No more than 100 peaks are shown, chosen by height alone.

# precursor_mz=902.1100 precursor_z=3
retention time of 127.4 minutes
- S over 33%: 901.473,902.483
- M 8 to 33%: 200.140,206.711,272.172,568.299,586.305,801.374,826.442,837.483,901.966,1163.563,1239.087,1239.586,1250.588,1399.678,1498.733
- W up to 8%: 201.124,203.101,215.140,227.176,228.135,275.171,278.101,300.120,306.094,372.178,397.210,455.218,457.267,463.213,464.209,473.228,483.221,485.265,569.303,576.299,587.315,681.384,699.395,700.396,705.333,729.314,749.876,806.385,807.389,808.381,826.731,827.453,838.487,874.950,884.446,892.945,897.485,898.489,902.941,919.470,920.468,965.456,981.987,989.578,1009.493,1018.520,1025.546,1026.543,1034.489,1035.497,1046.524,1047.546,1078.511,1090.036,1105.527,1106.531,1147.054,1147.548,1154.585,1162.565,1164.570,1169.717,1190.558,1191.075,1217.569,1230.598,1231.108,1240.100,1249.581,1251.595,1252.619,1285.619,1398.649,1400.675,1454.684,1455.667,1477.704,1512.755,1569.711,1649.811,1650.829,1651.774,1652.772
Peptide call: NLPSDGSAVDVHINMEQAPIQSEPR
Match confidence: very strong
Modifications: none
Calculated mass: 2703.2922 Da
Precursor error: +5.9 ppm
Explained intensity: 23%
Measured neutral mass: 2703.308 Da
Residues the ladder does not order: N1-L2, D5-D10, P19-E23, P24-R25
Annotated peaks: a2 = 200.140, b2 = 228.135, y2 = 272.172, int PSD = 300.120, y7 = 826.442, y15^2 = 874.950, y8 = 897.485, y8 iso1 = 898.489, y9 = 1025.546, y9 iso1 = 1026.543, y21^2 = 1147.054, y21^2 iso1 = 1147.548, y10 = 1154.585, y22^2 = 1190.558, y23-NH3^2 = 1230.598, y23-NH3^2 iso1 = 1231.108, y23^2 = 1239.087, y23^2 iso1 = 1239.586, y11 = 1285.619, y12 = 1399.678, y12 iso1 = 1400.675, y13 = 1512.755, y14 = 1649.811

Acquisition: The material is from Homo sapiens. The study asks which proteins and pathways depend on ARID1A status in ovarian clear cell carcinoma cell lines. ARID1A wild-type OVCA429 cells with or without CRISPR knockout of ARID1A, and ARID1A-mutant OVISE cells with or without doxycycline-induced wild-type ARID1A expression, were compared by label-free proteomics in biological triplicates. Sample details: strain: OVISE; material: cultured cells; genotype: ARID1A mutant with tet-inducible wild-type ARID1A; treatment: vehicle (DMSO); time: 96 h; medium: RPMI 1640 with 10% fetal calf serum. The fragments were produced by HCD.